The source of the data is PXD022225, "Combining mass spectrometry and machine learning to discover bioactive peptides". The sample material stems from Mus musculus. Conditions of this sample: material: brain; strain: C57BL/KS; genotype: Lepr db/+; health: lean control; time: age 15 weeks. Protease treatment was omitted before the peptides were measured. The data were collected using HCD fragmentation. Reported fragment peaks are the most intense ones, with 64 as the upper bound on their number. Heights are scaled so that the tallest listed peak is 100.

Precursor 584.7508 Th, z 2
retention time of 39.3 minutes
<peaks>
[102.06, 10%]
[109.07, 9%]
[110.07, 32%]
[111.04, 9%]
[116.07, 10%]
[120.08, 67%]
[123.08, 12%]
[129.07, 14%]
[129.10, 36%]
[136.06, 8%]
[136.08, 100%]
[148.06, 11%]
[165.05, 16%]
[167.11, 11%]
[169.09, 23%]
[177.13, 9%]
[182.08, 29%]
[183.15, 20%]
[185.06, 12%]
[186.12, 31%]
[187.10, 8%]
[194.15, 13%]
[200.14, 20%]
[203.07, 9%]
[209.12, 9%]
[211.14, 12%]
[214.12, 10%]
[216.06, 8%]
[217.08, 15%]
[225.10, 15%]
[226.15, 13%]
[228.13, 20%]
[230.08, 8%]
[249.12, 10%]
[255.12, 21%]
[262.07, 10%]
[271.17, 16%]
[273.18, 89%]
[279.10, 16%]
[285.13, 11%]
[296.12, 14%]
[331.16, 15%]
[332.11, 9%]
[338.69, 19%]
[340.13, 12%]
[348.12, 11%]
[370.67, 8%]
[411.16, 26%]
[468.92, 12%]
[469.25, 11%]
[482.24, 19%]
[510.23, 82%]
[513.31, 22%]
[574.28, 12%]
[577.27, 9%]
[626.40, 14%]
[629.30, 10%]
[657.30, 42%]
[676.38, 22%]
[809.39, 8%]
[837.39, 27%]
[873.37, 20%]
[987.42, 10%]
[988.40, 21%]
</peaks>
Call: HSDAVFTDNY
Est. probability: 99%
Elemental formula: C51H69N13O19
Matched intensity: 40%
Cleavages seen: 7 of 9
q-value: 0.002
Organism: Mus musculus
Precursor neutral mass: 1167.487 Da
Peak labels: 110.07 -> H immonium; 120.08 -> F immonium; 136.08 -> Y immonium; 182.08 -> y(1); 225.10 -> b(2); 279.10 -> y(2)-NH3; 296.12 -> y(2); 340.13 -> b(3); 370.67 -> b(7)-H2O^2; 411.16 -> b(4); 482.24 -> a(5); 510.23 -> b(5); 629.30 -> a(6); 657.30 -> b(6); 873.37 -> b(8); 987.42 -> b(9)